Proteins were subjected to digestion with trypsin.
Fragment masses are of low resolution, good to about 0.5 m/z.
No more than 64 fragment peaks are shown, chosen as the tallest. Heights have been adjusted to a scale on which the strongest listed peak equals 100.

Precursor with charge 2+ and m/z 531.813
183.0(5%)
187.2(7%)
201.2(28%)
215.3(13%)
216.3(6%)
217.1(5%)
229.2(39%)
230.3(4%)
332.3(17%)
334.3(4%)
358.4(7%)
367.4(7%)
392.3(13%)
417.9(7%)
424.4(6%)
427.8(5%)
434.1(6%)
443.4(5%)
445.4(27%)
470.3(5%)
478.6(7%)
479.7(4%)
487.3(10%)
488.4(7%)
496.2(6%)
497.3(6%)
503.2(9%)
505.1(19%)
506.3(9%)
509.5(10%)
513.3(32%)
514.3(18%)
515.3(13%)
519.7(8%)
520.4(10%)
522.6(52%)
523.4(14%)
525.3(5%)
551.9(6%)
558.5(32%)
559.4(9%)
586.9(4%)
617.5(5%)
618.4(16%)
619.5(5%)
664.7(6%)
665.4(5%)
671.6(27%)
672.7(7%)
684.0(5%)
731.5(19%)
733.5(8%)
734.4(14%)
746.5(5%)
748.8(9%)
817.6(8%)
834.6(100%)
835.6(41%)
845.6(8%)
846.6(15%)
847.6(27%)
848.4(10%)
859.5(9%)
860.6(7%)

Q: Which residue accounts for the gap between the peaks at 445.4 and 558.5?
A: The difference is 113.1, which corresponds to leucine or isoleucine (L/I), residue mass 113.1.

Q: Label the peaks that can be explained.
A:
mz,ion
332.3,y3 +QGK
445.4,y4 +L
558.5,y5 +I
671.6,y6 +I
834.6,y7 +Y
417.9,y7²⁺
229.2,b2 +VE
392.3,b3 +Y
618.4,b5 +II
731.5,b6 +L
859.5,b7 +Q
187.2,y2-NH3
817.6,y7-NH3
487.3,b4-H2O
201.2,a2
522.6,p-H2O²⁺
559.4,y5 13C
619.5,b5 13C
672.7,y6 13C
835.6,y7 13C

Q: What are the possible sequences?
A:
- VEYIILQGK: 99%

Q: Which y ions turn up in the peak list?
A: y3, y4, y5, y6 and y7.

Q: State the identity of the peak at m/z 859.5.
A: That peak, m/z 859.5, is b7: the first 7 residues (VEYIILQ), charge 1+.